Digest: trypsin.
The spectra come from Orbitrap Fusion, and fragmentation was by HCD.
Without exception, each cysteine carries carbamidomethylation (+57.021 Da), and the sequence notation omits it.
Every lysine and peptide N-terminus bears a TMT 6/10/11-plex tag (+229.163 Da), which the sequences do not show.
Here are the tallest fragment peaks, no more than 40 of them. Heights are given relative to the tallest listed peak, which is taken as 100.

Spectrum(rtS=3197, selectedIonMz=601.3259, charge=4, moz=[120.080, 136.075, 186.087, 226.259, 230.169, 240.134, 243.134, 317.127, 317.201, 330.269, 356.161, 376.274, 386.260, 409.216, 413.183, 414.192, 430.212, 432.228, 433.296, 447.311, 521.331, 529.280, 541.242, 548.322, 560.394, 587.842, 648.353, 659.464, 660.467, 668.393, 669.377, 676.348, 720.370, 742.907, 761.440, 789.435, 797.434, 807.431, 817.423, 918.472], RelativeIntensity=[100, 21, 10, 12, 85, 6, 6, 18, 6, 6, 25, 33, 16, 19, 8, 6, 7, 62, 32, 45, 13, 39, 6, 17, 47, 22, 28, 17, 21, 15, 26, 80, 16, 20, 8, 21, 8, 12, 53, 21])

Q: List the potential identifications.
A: SDPFLEFYKPGDDGK (firm, 99%)

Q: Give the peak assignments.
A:
  376.274 y1
  433.296 y2
  548.322 y3
  720.370 y5
  817.423 y6
  409.216 y6²⁺
  587.842 y7²⁺
  669.377 y8²⁺
  742.907 y9²⁺
  807.431 y10²⁺
  317.201 b1
  432.228 b2
  529.280 b3
  676.348 b4
  789.435 b5
  918.472 b6
  648.353 a4
  761.440 a5
  243.134 int(LE)
  521.331 int(YK)
  668.393 int(FYK)
  797.434 int(EFYK)
  120.080 immonium F
  136.075 immonium Y
  230.169 whole tag